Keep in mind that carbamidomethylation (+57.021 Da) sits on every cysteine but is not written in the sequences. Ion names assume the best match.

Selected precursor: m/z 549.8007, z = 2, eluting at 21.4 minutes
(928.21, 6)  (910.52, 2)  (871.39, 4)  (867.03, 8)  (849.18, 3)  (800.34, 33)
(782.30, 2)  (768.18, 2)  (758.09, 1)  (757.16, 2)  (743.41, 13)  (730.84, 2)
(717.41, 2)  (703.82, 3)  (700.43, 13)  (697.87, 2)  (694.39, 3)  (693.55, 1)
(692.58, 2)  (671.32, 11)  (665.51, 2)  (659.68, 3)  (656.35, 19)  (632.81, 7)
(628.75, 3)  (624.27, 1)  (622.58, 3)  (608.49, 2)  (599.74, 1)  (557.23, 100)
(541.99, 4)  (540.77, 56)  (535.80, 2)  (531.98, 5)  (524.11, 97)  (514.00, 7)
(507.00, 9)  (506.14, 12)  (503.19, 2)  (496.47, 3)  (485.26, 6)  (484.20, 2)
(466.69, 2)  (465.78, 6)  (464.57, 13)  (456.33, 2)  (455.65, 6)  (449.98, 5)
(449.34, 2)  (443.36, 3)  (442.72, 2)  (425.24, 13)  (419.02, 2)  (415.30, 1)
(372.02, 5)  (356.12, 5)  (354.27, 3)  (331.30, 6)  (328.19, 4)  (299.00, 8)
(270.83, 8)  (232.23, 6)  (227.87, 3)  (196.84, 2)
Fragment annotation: {"232.23": "y2", "331.30": "y3", "557.23": "y5", "656.35": "y6", "743.41": "y7", "800.34": "y8", "871.39": "y9", "464.57": "y10 2+", "299.00": "b4", "356.12": "b5", "910.52": "y10-H2O", "425.24": "b6-H2O", "524.11": "b7-H2O", "328.19": "a5", "540.77": "parent-H2O 2+"}
Hits: {"GLGAGSVPEVGR": "99%"}
Calculated monoisotopic mass: 1097.5829 Da
Precursor mass error: +3.6 ppm
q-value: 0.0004
Source protein: Cell division protein FtsZ (ftsZ, A0A2T5IR51)
Protein positions: 69-80
Precursor neutral mass: 1097.587 Da

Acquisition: Sampled organism(s): Trichococcus patagoniensis. Experimental condition: strain: DSM 18806T; material: cells; treatment: growth at 0 °C; extract: French press lysate, in-gel tryptic digest; fraction: gel slice b. Peptides were produced with trypsin as the protease. The measurements used LTQ Orbitrap as the mass spectrometer and CID for fragmentation. Expect fragment mass errors of up to 0.5 m/z.